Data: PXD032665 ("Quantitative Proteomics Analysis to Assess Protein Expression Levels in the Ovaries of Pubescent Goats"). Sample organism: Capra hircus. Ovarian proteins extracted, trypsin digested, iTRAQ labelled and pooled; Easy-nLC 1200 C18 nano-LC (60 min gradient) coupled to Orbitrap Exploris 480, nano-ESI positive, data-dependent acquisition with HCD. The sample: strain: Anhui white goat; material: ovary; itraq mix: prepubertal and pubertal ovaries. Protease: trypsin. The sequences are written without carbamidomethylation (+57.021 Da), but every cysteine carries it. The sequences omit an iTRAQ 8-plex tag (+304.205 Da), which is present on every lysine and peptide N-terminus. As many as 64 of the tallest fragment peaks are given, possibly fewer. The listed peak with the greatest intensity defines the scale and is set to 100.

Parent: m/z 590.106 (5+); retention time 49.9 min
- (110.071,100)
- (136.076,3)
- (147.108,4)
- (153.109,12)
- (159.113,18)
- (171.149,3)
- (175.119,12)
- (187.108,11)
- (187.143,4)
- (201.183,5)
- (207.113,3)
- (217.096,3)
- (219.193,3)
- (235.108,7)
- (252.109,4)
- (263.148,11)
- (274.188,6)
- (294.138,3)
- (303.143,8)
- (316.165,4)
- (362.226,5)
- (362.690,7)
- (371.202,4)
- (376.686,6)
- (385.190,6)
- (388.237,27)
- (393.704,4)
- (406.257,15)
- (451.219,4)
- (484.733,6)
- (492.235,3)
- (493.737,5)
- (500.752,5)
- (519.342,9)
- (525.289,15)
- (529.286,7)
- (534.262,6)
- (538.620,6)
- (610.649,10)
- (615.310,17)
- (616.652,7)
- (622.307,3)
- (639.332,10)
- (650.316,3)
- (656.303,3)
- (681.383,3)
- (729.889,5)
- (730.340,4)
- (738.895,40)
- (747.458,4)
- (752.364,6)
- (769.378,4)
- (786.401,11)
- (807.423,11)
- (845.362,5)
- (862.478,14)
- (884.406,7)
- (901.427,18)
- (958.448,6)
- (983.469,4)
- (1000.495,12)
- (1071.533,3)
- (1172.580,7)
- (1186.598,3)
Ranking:
  TILDDLRTEDHFSVVDFNHNVR [0.99]
Chemical formula: C122[13C]7H200N37[15N]O41 | Calculated monoisotopic mass: 2945.4938 Da | Matched intensity: 68% | Bond coverage: 16 of 21 | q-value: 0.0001 | Protein: Inter-alpha-trypsin inhibitor heavy chain 2 (ITIH2, A0A452FV98) | Residues: 392-413
Peaks accounted for:
y1	175.12
y2	274.19
y4	525.29
y4^2	263.15
y5	639.33
y6	786.40
y6^2	393.70
y7	901.43
y7^2	451.22
y8	1000.50
y8^2	500.75
y10	1186.60
b1	406.26
b2	519.34
b4	747.46
b5	862.48
b9^2	681.38
b10^2	738.90
b11^2	807.42
b11^3	538.62
b13^3	616.65
y3-NH3	371.20
y5-NH3	622.31
y6-NH3	769.38
y6-NH3^2	385.19
y7-NH3	884.41
y8-NH3	983.47
y8-NH3^2	492.24
b10-H2O^2	729.89
int SV-CO	159.11
int SV	187.11
int FS-CO	207.11
int FS-H2O	217.10
int FS	235.11
int NH	252.11
H immonium	110.07